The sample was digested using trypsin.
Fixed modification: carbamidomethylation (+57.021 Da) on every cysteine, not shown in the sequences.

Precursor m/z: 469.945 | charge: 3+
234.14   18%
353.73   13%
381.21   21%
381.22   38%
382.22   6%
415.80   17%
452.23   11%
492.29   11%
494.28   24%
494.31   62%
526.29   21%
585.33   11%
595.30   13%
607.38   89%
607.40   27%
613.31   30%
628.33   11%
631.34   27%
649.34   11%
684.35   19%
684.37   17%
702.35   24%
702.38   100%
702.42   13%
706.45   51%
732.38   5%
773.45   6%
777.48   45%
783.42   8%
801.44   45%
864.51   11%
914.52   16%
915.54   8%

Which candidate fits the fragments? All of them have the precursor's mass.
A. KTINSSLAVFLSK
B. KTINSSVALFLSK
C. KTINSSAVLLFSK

KTINSSAVLLFSK, listed as C.

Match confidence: 99%
Assigned peaks:
b7: 702.38
y5: 607.38
y4: 494.31
y6: 706.45
y7: 777.48
b8: 801.44
y3: 381.22
b6-H2O: 613.31
b6: 631.34
b5-H2O: 526.29
y2: 234.14
b7-H2O: 684.37
b9: 914.52
y6++: 353.73
y8: 864.51
b8-H2O: 783.42
a8: 773.45